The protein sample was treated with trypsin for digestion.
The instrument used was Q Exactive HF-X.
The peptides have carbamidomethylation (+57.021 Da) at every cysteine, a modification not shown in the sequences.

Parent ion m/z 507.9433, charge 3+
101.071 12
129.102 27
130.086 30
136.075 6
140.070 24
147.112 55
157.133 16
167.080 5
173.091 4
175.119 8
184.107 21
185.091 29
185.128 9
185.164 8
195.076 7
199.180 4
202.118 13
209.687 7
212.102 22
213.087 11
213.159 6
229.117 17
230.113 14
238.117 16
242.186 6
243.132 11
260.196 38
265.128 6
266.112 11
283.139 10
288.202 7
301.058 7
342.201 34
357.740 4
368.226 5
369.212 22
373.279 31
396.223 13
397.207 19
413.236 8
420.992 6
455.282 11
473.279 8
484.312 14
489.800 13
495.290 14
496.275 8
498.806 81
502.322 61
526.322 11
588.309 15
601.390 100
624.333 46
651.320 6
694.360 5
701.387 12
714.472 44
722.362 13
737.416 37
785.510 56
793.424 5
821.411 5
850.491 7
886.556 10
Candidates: {"SRPFYAVIDNALR": 0.90}
Modifications: none
Theoretical neutral mass: 1520.8100 Da
Backbone bonds with an ion: 7 of 12
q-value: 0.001
Peak labels: 175.119 is y1 | 288.202 is y2 | 473.279 is y4 | 588.309 is y5 | 701.387 is y6 | 651.320 is b5 | 722.362 is b6 | 342.201 is y6-H2O^2+ | 694.360 is a6 | 136.075 is imm(Y)
Likely co-fragmented peptide: QTALVELLK (2+, m/z 507.81): 147.112 is y1 | 230.113 is b2 | 260.196 is y2 | 373.279 is y3 | 502.322 is y4 | 601.390 is y5 | 714.472 is y6 | 785.510 is y7 | 886.556 is y8